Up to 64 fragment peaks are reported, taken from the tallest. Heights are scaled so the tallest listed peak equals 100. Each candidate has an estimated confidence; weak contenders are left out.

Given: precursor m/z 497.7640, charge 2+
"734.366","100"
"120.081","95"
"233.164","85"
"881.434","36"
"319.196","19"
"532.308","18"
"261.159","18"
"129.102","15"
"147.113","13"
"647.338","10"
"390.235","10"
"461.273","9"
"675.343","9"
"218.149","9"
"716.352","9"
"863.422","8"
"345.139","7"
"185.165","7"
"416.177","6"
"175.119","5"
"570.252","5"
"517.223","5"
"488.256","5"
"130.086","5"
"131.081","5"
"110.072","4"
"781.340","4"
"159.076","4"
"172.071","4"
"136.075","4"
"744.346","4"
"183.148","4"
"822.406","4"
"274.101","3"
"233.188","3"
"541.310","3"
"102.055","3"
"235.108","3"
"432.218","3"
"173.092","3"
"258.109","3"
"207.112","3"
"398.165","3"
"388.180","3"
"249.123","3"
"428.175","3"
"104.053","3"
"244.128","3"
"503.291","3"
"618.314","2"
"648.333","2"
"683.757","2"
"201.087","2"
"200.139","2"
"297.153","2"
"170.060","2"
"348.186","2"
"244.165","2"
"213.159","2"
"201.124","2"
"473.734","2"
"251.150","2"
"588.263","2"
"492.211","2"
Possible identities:
1. IFSDAAATAK (confident)
Modifications: none | Calculated mass: 993.5131 Da | Error: +0.3 ppm | Intensity explained: 79% | Bond coverage: 9 of 9 | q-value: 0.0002
Interpreted peaks: F immonium 120.081; y1-H2O 129.102; y1-NH3 130.086; y1 147.113; int. AT 173.092; y2-H2O 200.139; y2-NH3 201.124; int. FS-CO 207.112; y2 218.149; a2 233.164; int. FS 235.108; int. AAT 244.128; int. DAA 258.109; b2 261.159; int. SDA 274.101; y3 319.196; int. SDAA 345.139; b3 348.186; y4 390.235; y9-H2O^2 432.218; y5 461.273; y6 532.308; y7 647.338; y8-H2O 716.352; y8 734.366; y9-H2O 863.422; y9 881.434

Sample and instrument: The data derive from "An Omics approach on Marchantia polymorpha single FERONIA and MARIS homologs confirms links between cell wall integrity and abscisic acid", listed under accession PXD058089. The origin of the sample is Marchantia polymorpha. Protein cleavage by trypsin. Acquisition: HCD on Q Exactive Plus.